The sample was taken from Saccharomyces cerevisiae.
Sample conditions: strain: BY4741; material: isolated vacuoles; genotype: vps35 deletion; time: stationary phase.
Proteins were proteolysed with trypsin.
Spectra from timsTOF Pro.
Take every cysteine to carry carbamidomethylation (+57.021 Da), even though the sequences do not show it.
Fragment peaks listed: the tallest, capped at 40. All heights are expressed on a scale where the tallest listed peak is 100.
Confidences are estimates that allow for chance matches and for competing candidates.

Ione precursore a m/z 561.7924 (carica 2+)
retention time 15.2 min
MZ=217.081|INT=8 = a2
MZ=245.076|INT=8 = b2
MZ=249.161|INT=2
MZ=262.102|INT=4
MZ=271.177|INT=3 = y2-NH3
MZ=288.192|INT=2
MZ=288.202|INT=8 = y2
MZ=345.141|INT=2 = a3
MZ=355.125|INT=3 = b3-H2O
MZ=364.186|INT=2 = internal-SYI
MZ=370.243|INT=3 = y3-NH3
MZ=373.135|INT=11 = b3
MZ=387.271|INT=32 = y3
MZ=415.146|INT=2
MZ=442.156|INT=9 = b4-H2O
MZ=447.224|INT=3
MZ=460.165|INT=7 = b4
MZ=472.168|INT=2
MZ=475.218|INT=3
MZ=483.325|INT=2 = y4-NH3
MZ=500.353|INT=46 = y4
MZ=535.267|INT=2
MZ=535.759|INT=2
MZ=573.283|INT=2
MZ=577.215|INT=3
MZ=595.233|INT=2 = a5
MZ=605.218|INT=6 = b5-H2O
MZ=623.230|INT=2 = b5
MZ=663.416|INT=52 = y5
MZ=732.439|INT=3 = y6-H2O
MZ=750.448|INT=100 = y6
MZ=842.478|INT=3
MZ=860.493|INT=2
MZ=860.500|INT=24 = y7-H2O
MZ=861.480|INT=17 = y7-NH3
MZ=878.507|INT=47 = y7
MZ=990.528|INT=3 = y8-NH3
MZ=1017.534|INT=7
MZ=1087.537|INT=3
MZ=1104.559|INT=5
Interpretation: DEQSYIVIR
Probability correct: 99%
Modified residues: none | Chemical formula: C49H79N13O17 | Theoretical neutral mass: 1121.5717 Da | Error: -1.3 ppm | Intensity explained: 90% | Cleavages seen: 6 of 8 | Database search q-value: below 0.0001 | Neutral mass: 1121.570 Da